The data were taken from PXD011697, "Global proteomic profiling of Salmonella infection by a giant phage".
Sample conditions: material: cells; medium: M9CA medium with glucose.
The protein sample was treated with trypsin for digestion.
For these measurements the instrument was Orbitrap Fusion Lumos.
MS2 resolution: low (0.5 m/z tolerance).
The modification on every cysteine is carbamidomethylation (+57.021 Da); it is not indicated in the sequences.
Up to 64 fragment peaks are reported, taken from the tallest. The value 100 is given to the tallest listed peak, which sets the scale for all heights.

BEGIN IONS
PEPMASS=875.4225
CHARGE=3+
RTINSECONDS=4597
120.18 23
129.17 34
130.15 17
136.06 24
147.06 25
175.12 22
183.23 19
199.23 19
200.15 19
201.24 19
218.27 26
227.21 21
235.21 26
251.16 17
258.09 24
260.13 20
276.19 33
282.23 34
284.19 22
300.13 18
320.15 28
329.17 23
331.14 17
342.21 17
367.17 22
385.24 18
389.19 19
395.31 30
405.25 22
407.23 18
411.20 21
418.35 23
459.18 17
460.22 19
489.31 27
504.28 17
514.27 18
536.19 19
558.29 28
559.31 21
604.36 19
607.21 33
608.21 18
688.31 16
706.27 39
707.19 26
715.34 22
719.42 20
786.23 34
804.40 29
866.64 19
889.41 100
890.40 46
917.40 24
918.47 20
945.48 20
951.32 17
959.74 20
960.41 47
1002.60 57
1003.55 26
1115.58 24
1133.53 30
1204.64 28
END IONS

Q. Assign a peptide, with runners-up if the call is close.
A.
  FMQEAVPEGTGGM(+15.99)SAIIGLDDASIAK, 0.99

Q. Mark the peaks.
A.
  129.17 y1-H2O
  147.06 y1
  200.15 y2-H2O
  218.27 y2
  251.16 a2
  331.14 y3
  389.19 b3-H2O
  407.23 b3
  418.35 y4
  489.31 y5
  536.19 b4
  558.29 y11++
  604.36 y6
  607.21 b5
  688.31 b6-H2O
  706.27 b6
  719.42 y7
  786.23 b7-NH3
  889.41 y9
  890.40 y9 M+1
  960.41 y20++
  1002.60 y10
  1003.55 y10 M+1
  1115.58 y11

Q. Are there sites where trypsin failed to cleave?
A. Zero missed sites.